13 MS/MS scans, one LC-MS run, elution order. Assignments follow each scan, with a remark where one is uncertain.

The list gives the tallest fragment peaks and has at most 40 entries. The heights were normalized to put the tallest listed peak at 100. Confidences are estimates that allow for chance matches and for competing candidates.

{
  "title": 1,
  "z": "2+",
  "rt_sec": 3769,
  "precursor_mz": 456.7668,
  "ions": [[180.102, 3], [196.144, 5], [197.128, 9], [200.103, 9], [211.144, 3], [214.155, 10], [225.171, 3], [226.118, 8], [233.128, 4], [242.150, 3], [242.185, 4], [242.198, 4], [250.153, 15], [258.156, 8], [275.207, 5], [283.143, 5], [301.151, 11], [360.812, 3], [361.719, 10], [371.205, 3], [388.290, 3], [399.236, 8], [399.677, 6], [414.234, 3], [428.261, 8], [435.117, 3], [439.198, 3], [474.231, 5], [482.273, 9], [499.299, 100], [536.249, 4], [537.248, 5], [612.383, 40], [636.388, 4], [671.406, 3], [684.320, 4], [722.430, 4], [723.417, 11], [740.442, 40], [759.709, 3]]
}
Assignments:
499.299: y4
612.383: y5
740.442: y6
250.153: y4++
301.151: b3
723.417: y6-NH3
214.155: internal QL-CO
482.273: y4-NH3
200.103: internal AQ
226.118: internal PQ
283.143: b3-H2O
211.144: internal LP
414.234: b4
242.150: internal QL
Ranking:
1. TAQLPQVR 90%

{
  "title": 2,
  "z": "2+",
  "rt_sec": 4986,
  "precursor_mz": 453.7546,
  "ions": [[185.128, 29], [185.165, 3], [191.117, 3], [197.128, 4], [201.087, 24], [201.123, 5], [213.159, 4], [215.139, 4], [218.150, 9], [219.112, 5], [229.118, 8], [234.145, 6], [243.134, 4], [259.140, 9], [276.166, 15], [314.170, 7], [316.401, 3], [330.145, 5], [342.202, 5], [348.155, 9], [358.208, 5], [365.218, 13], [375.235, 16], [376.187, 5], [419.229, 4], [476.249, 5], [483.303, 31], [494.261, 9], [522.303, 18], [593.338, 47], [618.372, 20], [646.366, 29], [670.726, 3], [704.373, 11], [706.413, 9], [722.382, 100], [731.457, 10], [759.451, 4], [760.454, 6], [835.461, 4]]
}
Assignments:
722.382: y6
593.338: y5
185.128: b2
201.087: internal EA
522.303: y4
375.235: y3
276.166: y2
704.373: y6-H2O
259.140: y2-NH3
348.155: internal EAF
314.170: b3
201.123: internal VT
358.208: y3-NH3
219.112: internal AF
330.145: internal EAF-H2O
835.461: y7
419.229: internal AFVT
215.139: internal IE-CO
243.134: internal IE
191.117: internal AF-CO
Ranking:
1. AIEAFVTR 99%

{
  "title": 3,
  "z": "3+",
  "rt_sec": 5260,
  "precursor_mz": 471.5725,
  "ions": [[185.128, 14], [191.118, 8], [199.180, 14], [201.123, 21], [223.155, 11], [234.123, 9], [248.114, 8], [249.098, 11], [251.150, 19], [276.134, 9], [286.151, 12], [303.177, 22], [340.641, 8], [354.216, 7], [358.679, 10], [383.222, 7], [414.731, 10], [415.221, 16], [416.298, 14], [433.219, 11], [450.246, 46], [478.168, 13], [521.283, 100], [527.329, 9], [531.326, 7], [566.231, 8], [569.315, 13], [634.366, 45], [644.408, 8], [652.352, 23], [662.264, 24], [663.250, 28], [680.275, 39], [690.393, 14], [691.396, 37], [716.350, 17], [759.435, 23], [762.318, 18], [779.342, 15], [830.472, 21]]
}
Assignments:
521.283: y5
450.246: y4
634.366: y6
680.275: b6
663.250: b6-NH3
662.264: b6-H2O
303.177: y3
762.318: b7-NH3
779.342: b7
185.128: internal LA
478.168: b4-NH3
286.151: y3-NH3
249.098: b2-NH3
433.219: y4-NH3
276.134: internal AFG
248.114: b2-H2O
566.231: b5
340.641: b6++
Ranking:
1. QHNDANVLAFGAR 99%

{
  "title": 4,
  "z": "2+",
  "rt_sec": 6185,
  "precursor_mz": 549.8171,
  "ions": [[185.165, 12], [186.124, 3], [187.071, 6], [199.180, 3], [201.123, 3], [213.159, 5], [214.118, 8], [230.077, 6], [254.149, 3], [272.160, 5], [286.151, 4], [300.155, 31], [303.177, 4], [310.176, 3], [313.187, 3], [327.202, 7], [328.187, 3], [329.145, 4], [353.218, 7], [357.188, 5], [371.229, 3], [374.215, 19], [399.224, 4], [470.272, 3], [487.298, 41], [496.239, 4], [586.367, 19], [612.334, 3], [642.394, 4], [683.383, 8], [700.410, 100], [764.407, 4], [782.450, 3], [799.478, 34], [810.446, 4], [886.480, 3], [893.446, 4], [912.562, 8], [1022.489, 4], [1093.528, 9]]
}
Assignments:
700.410: y6
487.298: y4
799.478: y7
300.155: b3
374.215: y3
586.367: y5
185.165: internal LV-CO
214.118: internal VN
683.383: y6-NH3
912.562: y8
327.202: internal LVN
187.071: b2
213.159: internal LV
357.188: y3-NH3
272.160: a3
303.177: y2
496.239: b5-NH3
286.151: y2-NH3
399.224: b4
186.124: internal VN-CO
371.229: a4
470.272: y4-NH3
782.450: y7-NH3
612.334: b6
313.187: internal VNV
328.187: internal DLV
Ranking:
1. ADLVNVIAQR 99%
Likely co-fragmented peptide: NDVLIAEEFEQGKR, charge 3, m/z 549.95; its peaks: b2 230.077, b3 329.145, y6 764.407, y7 893.446, y8 1022.489, y9 1093.528

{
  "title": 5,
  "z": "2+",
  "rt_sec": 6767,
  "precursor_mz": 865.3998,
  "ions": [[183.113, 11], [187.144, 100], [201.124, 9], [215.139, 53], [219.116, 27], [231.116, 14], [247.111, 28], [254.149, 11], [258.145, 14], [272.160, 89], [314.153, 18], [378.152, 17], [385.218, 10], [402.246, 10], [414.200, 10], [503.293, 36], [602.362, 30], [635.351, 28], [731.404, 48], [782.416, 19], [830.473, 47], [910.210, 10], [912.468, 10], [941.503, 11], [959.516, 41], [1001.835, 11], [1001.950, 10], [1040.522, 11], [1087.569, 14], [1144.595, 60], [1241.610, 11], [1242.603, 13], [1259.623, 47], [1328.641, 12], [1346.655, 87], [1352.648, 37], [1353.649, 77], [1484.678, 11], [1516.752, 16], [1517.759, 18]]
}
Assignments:
1352.648: y11
635.351: y5
782.416: y6
314.153: b3-CH4SO
378.152: b3
231.116: b2
Ranking:
1. MVM(+15.99)PSEQEFPYTVR 45%
2. M(+15.99)VMPSEQEFPYTVR 45%

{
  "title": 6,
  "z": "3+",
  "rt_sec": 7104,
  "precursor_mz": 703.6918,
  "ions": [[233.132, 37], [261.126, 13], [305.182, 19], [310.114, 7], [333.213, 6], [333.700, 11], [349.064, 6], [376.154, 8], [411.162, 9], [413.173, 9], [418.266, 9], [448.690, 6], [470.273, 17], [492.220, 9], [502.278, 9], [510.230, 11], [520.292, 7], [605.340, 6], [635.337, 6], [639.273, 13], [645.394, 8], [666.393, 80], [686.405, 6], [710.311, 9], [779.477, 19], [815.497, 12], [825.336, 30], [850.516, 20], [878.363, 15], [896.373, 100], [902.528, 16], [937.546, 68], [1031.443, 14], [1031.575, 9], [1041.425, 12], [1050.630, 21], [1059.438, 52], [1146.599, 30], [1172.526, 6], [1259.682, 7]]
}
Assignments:
896.373: b9
666.393: y6
937.546: y9
1059.438: b10
825.336: b8
1050.630: y10
850.516: y8
779.477: y7
470.273: y4
878.363: b9-H2O
1031.443: a10
639.273: b6
1041.425: b10-H2O
510.230: b5
333.700: y6++
710.311: b7
411.162: b4
413.173: b8++
492.220: b5-H2O
520.292: internal PVHSV
310.114: b3
448.690: b9++
333.213: y3
1172.526: b11
Ranking:
1. DGHTVEADAYISALPVHSVK 99%
Likely co-fragmented peptide: M(+15.99)LDESGLNLISAK, charge 2, m/z 703.86; its peaks: b2 261.126, y3 305.182, b3 376.154, y4 418.266, y6 645.394, y8 815.497, y9 902.528, y10 1031.575, y11 1146.599, y12 1259.682

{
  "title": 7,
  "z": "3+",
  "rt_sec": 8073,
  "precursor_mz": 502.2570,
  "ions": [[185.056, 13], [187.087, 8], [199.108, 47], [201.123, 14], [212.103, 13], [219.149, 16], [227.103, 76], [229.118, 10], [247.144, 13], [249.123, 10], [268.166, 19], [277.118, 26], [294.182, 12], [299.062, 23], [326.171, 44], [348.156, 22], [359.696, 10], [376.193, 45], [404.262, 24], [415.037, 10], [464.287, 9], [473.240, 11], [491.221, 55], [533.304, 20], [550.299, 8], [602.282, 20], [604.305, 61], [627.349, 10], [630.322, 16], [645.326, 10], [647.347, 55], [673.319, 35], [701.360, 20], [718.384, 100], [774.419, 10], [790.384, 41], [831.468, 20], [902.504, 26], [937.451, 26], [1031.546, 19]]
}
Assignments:
604.305: y5
491.221: y4
376.193: y3
790.384: y6
937.451: y7
268.166: internal PAV
212.103: b3-H2O
550.299: b7-H2O
Ranking:
1. ATGAPAVFWLDSNR 90%

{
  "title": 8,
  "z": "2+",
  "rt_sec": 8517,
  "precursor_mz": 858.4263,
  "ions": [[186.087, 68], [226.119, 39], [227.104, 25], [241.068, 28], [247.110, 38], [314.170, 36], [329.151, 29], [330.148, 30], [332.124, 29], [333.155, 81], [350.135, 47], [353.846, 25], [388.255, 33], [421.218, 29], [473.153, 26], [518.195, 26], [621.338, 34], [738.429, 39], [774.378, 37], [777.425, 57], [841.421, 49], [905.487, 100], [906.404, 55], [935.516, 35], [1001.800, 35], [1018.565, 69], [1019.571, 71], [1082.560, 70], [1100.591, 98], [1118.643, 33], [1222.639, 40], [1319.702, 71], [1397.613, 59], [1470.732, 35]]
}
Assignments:
905.487: y8-CH4SO
333.155: b3
1019.571: y9-CH4SO M+1
1082.560: y9
1018.565: y9-CH4SO
186.087: b2
777.425: y7-CH4SO
841.421: y7
350.135: internal FSD
621.338: y5
332.124: internal FSD-H2O
421.218: y3
Ranking:
1. NAFSDVIQGYSIM(+15.99)VR 90%

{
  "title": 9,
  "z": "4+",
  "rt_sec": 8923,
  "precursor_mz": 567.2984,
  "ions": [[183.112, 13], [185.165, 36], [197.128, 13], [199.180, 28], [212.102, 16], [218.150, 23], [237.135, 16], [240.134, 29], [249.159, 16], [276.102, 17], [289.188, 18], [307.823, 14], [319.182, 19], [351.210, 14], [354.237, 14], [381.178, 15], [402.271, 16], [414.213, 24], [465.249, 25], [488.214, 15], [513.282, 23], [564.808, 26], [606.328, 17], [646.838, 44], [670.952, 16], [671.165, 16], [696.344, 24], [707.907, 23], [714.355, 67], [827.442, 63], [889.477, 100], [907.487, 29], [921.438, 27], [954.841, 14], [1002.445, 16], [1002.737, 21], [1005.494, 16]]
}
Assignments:
889.477: y8
714.355: b6
827.442: b7
646.838: y11++
564.808: y10-NH3++
414.213: b3
696.344: b6-H2O
513.282: b4
218.150: y2
289.188: y3
276.102: internal M(+15.99)Q
402.271: y4
237.135: internal HV
249.159: a2
488.214: internal PQFD
Ranking:
1. YIHVSNLFM(+15.99)QKPQFDLAAK 99%

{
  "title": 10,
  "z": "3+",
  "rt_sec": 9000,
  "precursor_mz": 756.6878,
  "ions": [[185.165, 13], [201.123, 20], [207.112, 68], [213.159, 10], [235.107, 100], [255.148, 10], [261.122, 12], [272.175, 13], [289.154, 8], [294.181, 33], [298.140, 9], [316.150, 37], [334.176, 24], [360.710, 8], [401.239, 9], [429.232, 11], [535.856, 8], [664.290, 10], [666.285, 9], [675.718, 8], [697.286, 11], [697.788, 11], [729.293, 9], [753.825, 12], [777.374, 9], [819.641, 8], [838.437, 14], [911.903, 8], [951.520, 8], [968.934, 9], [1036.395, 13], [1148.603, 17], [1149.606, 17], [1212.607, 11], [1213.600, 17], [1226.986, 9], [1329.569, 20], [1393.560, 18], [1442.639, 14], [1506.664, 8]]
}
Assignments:
235.107: b2
207.112: a2
316.150: internal LSD
294.181: y2
334.176: b3
1329.569: y12-CH4SO
201.123: internal LS
1393.560: y12
185.165: internal VL-CO
753.825: y13++
697.788: y12++ M+1
697.286: y12++
429.232: internal LSDI
664.290: y6-CH4SO
213.159: internal VL
777.374: y7-CH4SO
298.140: internal LSD-H2O
1506.664: y13
Ranking:
1. YAVLSDILGNEDHLGDM(+15.99)DFK 90%

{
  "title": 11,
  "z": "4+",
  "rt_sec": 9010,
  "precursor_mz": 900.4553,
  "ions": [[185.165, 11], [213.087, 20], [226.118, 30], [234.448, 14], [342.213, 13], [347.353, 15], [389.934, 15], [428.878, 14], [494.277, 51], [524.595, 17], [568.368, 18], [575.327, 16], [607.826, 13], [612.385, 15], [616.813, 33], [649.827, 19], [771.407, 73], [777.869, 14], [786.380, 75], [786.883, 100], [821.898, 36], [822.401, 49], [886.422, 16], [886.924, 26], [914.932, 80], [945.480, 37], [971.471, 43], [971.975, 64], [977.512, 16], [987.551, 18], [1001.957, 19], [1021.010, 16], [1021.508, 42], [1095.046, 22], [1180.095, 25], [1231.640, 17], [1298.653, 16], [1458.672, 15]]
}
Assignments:
786.883: y15++ M+1
914.932: y18++
786.380: y15++
971.975: y19++ M+1
494.277: y9++
822.401: y16++ M+1
971.471: y19++
945.480: b9
821.898: y16++
226.118: b2-NH3
886.924: y17++ M+1
649.827: b13++
987.551: y9
524.595: y15+++
886.422: y17++
1298.653: b13
575.327: y5
1021.010: y20++
777.869: y15-NH3++
342.213: b3
Ranking:
1. KNVVFGEGNPQAGLFVIGEAPGADEDAQGRPFVGR 90%

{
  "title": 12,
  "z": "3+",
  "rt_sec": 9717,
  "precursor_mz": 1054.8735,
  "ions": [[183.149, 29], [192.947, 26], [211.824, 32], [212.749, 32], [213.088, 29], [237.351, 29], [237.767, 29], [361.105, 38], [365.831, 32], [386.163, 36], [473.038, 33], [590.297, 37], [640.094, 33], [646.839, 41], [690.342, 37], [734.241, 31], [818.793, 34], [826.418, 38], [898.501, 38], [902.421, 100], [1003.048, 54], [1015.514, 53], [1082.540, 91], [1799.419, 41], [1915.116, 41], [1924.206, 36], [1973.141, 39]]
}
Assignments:
902.421: y8
1082.540: b11
1015.514: y9
646.839: b13++
826.418: b8
690.342: y6
590.297: b12++
Ranking:
1. RPAALMADAGQPLIIDTEGNLLPDEAVSER 60%

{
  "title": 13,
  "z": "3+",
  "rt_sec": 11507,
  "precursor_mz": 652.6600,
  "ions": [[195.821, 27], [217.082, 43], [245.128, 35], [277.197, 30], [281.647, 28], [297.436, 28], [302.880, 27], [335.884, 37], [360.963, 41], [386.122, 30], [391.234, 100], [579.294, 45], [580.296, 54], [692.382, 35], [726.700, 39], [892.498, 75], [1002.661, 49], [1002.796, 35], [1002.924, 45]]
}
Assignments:
391.234: y3
892.498: y8
579.294: y5
217.082: b2
692.382: y6
Ranking:
1. TDEEAYELLSLLGMPFK 90%

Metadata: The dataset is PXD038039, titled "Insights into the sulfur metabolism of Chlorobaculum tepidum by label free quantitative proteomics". Taxonomy: Chlorobaculum tepidum TLS. Experimental condition: material: whole cell lysate; time: 40 hours post incubation. Cleavage enzyme: trypsin. Ions fragmented via HCD.